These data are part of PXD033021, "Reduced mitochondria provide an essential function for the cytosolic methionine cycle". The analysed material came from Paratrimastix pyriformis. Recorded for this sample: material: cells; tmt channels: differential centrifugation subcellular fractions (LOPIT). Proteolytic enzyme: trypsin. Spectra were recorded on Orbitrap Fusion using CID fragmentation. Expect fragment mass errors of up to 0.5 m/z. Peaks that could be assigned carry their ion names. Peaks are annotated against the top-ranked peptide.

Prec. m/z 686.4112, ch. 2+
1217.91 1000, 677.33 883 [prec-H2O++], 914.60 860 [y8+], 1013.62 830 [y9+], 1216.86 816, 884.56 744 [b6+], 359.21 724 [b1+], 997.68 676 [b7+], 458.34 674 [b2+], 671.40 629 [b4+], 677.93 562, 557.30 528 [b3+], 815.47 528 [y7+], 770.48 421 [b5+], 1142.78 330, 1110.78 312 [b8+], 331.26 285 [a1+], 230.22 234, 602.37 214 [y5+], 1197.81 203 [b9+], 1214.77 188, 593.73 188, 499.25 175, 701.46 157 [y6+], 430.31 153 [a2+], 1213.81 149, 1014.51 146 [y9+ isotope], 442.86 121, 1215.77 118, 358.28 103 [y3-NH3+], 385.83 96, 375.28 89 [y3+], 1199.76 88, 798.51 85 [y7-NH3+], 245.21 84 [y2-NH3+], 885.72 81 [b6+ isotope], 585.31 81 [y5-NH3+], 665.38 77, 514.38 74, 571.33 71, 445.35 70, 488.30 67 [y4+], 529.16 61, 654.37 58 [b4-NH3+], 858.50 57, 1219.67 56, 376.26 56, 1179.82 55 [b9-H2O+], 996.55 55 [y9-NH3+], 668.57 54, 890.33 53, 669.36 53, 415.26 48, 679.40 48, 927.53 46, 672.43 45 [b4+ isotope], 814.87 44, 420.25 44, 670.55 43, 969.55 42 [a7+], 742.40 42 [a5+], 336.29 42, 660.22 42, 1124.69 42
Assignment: [TMT6plex]-EVVNVNIISR, very high, 99%
Modified residues: a TMT 6/10/11-plex tag on the N-terminus
Monoisotopic mass: 1370.8085 Da
Precursor mass error: -0.4 ppm
Share of listed intensity explained: 66%
Measured neutral mass: 1370.808 Da
Order not shown by the fragments: none